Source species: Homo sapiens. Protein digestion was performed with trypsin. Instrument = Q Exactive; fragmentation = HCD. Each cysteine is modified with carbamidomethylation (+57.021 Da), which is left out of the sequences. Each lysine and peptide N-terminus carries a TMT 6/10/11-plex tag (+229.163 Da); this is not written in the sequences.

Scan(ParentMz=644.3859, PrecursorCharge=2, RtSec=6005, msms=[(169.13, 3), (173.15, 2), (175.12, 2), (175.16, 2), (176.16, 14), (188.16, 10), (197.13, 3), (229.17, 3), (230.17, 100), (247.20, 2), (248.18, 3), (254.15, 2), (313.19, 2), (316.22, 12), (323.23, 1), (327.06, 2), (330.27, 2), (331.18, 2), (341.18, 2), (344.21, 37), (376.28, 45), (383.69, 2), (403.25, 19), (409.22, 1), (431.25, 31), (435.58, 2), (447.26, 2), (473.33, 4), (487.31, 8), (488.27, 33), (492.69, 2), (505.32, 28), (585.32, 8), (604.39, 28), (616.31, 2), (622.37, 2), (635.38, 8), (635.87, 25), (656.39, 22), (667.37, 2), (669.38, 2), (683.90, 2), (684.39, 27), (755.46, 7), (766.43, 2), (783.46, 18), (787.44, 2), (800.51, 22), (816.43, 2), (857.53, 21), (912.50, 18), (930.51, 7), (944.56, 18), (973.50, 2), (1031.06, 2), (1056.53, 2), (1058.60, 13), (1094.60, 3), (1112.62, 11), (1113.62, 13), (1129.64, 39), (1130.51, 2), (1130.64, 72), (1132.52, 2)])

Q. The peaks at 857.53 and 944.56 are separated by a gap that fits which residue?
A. Gap 87.03: serine (S), residue mass 87.03.

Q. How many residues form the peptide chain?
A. Residues: 8.

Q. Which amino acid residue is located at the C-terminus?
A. Residue: lysine (K).

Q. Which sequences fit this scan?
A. NSGPVVEK
Confidence: very high, 99%

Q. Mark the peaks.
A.
mz,ion
169.13,internal-PV-CO
197.13,internal-PV
230.17,whole tag
254.15,internal-GPV
316.22,a1
341.18,internal-SGPV
344.21,b1
376.28,y1
403.25,a2
431.25,b2
487.31,y2-H2O
488.27,b3
505.32,y2
585.32,b4
604.39,y3
635.38,parent-H2O(2+)
635.87,parent-NH3(2+)
656.39,a5
667.37,b5-NH3
684.39,b5
755.46,a6
766.43,b6-NH3
783.46,b6
800.51,y5
857.53,y6
912.50,b7
944.56,y7

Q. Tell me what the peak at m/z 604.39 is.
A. mz=604.39; ion=y3; description=the last 3 residues (VEK), charge 1+

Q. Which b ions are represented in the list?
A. b1, b2, b3, b4, b5, b6 and b7.

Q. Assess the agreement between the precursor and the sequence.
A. The theoretical m/z is 644.3873, which gives an error of -2.1 ppm.